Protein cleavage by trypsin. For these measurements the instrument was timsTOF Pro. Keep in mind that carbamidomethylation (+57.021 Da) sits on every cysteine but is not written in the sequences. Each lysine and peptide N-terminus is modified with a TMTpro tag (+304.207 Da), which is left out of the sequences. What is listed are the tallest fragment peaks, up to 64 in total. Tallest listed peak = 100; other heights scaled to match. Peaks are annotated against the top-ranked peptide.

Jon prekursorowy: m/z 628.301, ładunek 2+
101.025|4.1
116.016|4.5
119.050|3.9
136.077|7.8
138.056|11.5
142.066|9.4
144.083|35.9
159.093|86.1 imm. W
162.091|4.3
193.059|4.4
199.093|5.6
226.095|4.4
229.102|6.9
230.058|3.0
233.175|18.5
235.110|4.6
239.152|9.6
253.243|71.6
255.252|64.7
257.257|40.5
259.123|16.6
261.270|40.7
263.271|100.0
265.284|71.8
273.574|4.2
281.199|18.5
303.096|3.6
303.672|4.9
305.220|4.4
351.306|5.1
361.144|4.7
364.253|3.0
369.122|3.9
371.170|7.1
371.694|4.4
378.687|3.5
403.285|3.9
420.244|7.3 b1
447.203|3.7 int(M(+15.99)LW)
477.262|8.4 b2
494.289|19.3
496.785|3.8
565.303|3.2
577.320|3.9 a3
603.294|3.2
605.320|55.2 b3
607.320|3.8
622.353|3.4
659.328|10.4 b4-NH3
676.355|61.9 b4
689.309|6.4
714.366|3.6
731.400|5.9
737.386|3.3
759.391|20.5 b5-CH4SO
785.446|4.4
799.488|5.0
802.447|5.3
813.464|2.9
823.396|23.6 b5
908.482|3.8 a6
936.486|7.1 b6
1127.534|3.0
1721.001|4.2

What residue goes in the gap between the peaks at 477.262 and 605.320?
The interval measures 128.058 and matches glutamine (Q), residue mass 128.059.

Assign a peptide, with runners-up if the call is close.
DGQAM(+15.99)LWD - 0.98

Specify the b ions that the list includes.
b1, b2, b3, b4, b5 and b6.

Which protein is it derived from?
Small ribosomal subunit protein RACK1 (Rack1, A0A8C2MBB0), residues 213 to 220; number of other genes with the same peptide: 1.

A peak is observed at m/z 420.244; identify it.
Identity of m/z 420.244: b1 - the first residue (D), charge 1+.